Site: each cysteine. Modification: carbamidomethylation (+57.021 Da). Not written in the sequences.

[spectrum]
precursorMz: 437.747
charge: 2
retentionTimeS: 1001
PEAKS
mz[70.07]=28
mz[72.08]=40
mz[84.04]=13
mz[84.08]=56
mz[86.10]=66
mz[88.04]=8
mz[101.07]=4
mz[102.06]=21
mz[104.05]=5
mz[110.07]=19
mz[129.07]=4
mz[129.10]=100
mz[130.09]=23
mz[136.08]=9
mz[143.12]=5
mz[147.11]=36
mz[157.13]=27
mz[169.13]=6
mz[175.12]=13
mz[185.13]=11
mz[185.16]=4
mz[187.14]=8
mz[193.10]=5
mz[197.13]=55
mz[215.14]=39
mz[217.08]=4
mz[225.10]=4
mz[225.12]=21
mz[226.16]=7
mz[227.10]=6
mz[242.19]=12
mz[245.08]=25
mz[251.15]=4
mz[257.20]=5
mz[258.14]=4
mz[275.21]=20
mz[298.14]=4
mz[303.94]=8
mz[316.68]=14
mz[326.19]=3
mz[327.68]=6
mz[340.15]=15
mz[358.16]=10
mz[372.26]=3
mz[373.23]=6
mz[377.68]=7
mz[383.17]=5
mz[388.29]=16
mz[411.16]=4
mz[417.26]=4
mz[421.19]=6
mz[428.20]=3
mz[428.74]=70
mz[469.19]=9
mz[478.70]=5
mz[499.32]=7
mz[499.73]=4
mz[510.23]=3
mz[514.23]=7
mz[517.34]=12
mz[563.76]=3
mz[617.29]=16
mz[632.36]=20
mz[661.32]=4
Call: ELDELKK
Confidence: very strong, 99%
Chemical formula: C38H67N9O14
Theoretical neutral mass: 873.4807 Da
Share of listed intensity explained: 63%
Protein: Sodium/potassium-transporting ATPase subunit alpha-2 (Atp1a2, Q6PIE5)
Residues: 29-35
Precursor neutral mass: 873.479 Da
Explained peaks:
84.04: imm E-H2O
84.08: imm K-NH3
86.10: imm L/I
88.04: imm D
102.06: a1
129.10: y1-H2O
130.09: y1-NH3
147.11: y1
215.14: a2
217.08: int DE-CO
225.12: b2-H2O
242.19: int LK
245.08: int DE
257.20: y2-H2O
275.21: y2
316.68: y5 2+
340.15: b3-H2O
358.16: b3
373.23: y6 2+
388.29: y3
428.74: precursor-H2O 2+
469.19: b4-H2O
499.32: y4-H2O
517.34: y4
632.36: y5

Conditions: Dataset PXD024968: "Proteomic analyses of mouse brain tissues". Organism of origin: Mus musculus. The protein sample was treated with trypsin for digestion. Acquired on Q Exactive HF with HCD.